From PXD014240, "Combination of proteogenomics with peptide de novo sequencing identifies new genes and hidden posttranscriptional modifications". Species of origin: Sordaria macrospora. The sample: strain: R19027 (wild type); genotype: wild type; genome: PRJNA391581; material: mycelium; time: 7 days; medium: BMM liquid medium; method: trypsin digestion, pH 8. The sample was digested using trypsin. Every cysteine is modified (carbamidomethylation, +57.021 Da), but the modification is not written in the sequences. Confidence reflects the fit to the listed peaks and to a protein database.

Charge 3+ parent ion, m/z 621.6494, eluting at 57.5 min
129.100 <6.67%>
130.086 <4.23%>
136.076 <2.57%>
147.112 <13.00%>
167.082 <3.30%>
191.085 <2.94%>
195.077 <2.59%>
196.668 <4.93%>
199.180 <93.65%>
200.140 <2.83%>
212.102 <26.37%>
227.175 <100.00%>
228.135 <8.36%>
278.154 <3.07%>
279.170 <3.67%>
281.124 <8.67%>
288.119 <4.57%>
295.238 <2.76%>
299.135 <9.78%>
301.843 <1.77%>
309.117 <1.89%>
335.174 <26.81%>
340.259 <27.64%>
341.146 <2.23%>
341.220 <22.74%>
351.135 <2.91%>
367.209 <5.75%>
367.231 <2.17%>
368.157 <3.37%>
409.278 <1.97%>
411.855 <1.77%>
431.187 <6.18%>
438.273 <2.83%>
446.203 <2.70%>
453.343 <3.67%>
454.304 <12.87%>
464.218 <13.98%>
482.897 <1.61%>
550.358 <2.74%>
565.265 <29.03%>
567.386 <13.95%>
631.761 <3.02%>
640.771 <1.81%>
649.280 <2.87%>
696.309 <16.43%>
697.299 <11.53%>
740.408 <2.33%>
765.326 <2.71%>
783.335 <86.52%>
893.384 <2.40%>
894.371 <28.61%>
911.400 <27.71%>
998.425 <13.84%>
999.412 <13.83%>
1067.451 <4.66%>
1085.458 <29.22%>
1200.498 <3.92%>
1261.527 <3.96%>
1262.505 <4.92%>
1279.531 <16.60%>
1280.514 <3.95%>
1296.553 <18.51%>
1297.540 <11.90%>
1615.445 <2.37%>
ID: ILILNPNSSQSMTEGMK 99%
Cleavages seen: 14 of 16
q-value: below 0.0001
Protein's organism: Sordaria macrospora
Neutral mass: 1861.926 Da
Fragment assignments:
y1 147.112
y2 278.154
y3 335.174
y4 464.218
y5 565.265
y6 696.309
y7 783.335
y8 911.400
y9 998.425
y10 1085.458
y12 1296.553
b2 227.175
b3 340.259
b4 453.343
b5 567.386
y1-17 130.086
y4-18 446.203
y7-18 765.326
y8-18 893.384
y8-17 894.371
y10-18 1067.451
y12-17 1279.531
b5-17 550.358
a2 199.180
internal LN-28 200.140
internal NP 212.102
internal LN 228.135
internal PNS-18 281.124
internal TEG 288.119
internal PNS 299.135
internal ILN 341.220
internal ILNP 438.273
internal LILN 454.304